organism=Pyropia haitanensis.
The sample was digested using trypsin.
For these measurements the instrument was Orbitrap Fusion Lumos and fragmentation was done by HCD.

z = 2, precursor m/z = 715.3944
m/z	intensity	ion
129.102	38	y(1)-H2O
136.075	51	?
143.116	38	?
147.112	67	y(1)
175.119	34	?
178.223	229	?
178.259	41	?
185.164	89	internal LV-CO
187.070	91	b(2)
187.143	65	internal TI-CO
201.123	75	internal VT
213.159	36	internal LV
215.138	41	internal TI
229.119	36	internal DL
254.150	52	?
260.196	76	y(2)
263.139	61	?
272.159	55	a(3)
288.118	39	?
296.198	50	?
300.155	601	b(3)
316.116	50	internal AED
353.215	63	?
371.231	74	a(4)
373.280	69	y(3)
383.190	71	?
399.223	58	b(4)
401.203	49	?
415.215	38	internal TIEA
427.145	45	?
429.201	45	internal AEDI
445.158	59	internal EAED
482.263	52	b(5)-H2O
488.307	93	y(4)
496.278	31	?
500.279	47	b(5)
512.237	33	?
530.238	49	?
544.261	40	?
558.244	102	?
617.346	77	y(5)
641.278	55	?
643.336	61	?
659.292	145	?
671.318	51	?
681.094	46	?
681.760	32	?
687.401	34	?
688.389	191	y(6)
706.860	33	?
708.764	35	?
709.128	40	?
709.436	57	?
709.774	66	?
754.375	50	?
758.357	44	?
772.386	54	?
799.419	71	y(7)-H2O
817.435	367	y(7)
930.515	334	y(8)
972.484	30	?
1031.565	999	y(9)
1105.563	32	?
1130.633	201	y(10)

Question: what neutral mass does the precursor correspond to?
Evaluating 2 × (m/z − 1.00728) gives 1428.774 Da.

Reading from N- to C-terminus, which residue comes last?
It is lysine (K).

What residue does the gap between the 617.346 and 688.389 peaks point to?
They sit 71.043 apart, and that matches alanine (A) (residue mass 71.037).

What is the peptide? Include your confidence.
ADLVTIEAEDILK [confident]

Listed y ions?
y1, y2, y3, y4, y5, y6, y7, y8, y9 and y10.

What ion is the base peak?
At m/z 1031.565: y(9), corresponding to the last 9 residues (TIEAEDILK), charge 1+.